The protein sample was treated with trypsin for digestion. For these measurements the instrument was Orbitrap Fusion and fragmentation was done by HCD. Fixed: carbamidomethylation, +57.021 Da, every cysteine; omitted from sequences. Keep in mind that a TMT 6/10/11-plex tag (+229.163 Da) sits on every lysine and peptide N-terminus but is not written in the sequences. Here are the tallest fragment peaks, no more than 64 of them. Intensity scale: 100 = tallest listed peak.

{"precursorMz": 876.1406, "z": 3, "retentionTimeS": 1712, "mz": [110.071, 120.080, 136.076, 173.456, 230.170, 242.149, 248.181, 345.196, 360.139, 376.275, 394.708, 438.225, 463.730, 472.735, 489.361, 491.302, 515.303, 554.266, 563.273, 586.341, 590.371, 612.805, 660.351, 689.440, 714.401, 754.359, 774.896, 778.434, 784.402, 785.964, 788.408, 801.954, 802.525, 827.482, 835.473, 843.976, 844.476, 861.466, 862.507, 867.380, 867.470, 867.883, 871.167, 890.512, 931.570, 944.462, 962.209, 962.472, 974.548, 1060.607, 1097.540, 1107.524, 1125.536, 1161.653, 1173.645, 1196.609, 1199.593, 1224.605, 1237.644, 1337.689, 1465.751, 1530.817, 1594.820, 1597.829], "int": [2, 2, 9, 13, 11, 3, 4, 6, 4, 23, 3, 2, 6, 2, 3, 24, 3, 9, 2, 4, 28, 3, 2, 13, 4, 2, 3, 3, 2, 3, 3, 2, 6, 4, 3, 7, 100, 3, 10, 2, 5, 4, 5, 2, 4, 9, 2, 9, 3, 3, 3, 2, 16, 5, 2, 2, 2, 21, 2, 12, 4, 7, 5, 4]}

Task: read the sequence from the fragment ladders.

With m/z 876.1406 and charge 3+, the precursor has a neutral mass of 2625.400 Da.

y-ion series, C-terminus onward, starting at 19.018 (water plus a proton):
y1 376.275: +357.257 = K(+229.16)
y2 491.302: +115.027 = a gap consistent with D
y3 590.371: +99.069 = V
y4 689.440: +99.069 = V
y5 802.525: +113.085 = L/I
y6 931.570: +129.045 = E
y7 1060.607: +129.037 = E
y8 1161.653: +101.046 = T
From: last y ion; to: whole peptide (MH+); difference: 1464.75 = a gap, left open

b ladder (N-terminus first), start = proton (1.007):
b? 660.351: +659.344 = a gap, left open
b? 788.408: +128.057 = Q
b? 962.472: +174.064 = a gap consistent with S + S
b? 1125.536: +163.064 = Y
b? 1224.605: +99.069 = V
b? 1337.689: +113.084 = L/I
b? 1465.751: +128.062 = Q

What the steps support is {659.344}Q{174.064}YVLQTEELVV{115.027}K; they leave the rest open. L stands for leucine or isoleucine, which have the same mass.

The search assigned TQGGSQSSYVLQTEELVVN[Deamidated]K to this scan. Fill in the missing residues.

[TMT6plex]-TQGGS accounts for the 659.344 gap (calc. 659.344).
SS accounts for the 174.064 gap (calc. 174.064).
N[Deamidated] accounts for the 115.027 gap (calc. 115.027).
Its calculated mass is 2625.390 Da, and the precursor gives 2625.400.

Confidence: 0.99
Peak assignments: 136.076 (imm(Y)) | 230.170 (cleaved tag) | 242.149 (int. LQ) | 360.139 (int. TEE) | 376.275 (y1) | 491.302 (y2) | 590.371 (y3) | 660.351 (b5) | 689.440 (y4) | 788.408 (b6) | 802.525 (y5) | 931.570 (y6) | 944.462 (b8-H2O) | 962.472 (b8) | 1060.607 (y7) | 1097.540 (a9) | 1107.524 (b9-H2O) | 1125.536 (b9) | 1161.653 (y8) | 1196.609 (a10) | 1224.605 (b10) | 1337.689 (b11) | 1465.751 (b12)